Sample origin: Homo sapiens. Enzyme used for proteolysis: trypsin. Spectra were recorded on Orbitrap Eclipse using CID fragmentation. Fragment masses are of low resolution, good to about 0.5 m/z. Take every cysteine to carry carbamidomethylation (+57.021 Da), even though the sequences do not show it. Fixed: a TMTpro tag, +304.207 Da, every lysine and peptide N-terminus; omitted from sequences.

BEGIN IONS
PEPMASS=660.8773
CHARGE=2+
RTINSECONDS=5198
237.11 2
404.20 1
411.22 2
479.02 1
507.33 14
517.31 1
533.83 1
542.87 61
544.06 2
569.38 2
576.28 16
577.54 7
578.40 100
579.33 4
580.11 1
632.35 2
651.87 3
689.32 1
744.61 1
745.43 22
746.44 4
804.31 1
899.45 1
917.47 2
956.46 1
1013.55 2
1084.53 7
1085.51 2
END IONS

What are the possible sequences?
VIDLPGGGAAF
Confidence: near certain

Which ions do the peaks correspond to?
237.11 [y2]; 576.28 [y7]; 517.31 [b2]; 632.35 [b3]; 745.43 [b4]; 1013.55 [b8]; 1084.53 [b9]; 651.87 [precursor-18^2+]; 746.44 [b4 isotope]; 1085.51 [b9 isotope]

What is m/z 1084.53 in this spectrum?
m/z 1084.53 is b9: the first 9 residues (VIDLPGGGA), charge 1+.